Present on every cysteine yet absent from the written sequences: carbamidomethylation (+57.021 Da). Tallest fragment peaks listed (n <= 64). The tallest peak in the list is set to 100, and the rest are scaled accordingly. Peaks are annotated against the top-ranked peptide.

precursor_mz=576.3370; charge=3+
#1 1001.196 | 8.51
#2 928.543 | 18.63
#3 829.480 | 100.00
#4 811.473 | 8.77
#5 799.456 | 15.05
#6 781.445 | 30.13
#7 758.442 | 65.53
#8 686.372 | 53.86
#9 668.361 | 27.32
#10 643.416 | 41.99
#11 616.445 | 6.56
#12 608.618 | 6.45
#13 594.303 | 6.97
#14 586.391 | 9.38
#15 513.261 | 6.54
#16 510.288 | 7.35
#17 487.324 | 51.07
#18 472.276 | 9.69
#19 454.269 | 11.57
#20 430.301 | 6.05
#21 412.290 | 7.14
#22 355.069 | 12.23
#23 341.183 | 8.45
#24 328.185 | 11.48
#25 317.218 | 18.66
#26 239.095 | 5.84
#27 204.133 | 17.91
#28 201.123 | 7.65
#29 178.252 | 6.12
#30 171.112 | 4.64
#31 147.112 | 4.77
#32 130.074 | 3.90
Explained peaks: y1 at 147.112, y2 at 204.133, y3 at 317.218, y4 at 430.301, y5 at 487.324, y6 at 586.391, y7 at 643.416, y8 at 758.442, y9 at 829.480, y10 at 928.543, b2 at 171.112, b5 at 472.276, b7 at 686.372, b8 at 799.456, y4-H2O at 412.290, b4-H2O at 341.183, b5-H2O at 454.269, b7-H2O at 668.361, b8-H2O at 781.445, internal-SI at 201.123, internal-IVD at 328.185
Matches:
  LGTSIVDIVAN(deam)GVGLLGK, very high, 99%
Calculated mass: 1725.9877 Da | Error: +0.9 ppm | Share of listed intensity explained: 87% | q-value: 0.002 | Order not fixed by the main ion series: L1-G2, T3-I5, V6-D7

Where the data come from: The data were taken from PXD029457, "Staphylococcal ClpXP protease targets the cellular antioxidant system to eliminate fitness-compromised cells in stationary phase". Organism(s): Staphylococcus aureus. 100 µg protein reduced (DTT), alkylated (iodoacetamide), trypsin digested, C18 cleaned; 500 ng on 50 cm PepMap C18 nanoLC, 155 min gradient; Orbitrap Fusion Lumos DDA, HCD, MS1 120k, MS2 30k. Digestion of the proteins employed trypsin. Mass spectrometer used: Orbitrap Fusion Lumos.